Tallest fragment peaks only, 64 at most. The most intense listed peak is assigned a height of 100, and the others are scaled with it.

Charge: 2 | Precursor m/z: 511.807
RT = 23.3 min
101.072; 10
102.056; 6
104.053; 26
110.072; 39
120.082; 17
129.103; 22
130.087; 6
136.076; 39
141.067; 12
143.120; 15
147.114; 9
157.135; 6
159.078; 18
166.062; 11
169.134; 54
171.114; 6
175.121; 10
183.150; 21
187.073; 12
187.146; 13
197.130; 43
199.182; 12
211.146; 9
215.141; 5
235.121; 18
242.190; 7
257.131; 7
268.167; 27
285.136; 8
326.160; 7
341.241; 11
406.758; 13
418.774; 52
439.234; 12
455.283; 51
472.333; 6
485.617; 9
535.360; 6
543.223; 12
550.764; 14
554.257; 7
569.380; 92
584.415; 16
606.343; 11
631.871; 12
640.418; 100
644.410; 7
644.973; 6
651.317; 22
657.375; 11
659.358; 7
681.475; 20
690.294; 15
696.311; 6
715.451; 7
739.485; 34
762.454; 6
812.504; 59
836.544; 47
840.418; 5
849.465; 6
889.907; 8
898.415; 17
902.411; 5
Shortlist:
- GEPVAPLLAR | very high, 99%
Calculated monoisotopic mass: 1021.5920 Da
Matched intensity: 33%
Bonds covered: 6 of 9
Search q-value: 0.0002
Precursor neutral mass: 1021.599 Da
Order not shown by the fragments: G1-E2, L7-A9
Peak identities:
m/z 102.06: Imm-E
m/z 159.08: a2
m/z 175.12: y1
m/z 187.07: b2
m/z 268.17: PVA internal
m/z 418.77: y8++
m/z 472.33: y4
m/z 569.38: y5
m/z 640.42: y6
m/z 739.49: y7
m/z 836.54: y8
Likely co-fragmented peptide: HFEEFYPPVIKK, 3+, precursor 511.94. Ions: y1 147.11, b2 285.14, b4 543.22, y5 584.42, y6 681.48, b5 690.29

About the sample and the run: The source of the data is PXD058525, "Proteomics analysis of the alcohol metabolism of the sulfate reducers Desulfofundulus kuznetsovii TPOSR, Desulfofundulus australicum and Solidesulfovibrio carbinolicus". The sample: material: cells; genotype: wild type; treatment: electron donor: ethanol; dose: 20 mM; medium: sulfate basal medium with cobalt and vitamin B12; time: mid-exponential phase. Cleaved with trypsin. Precursors were fragmented using HCD; instrument: Orbitrap Exploris 480.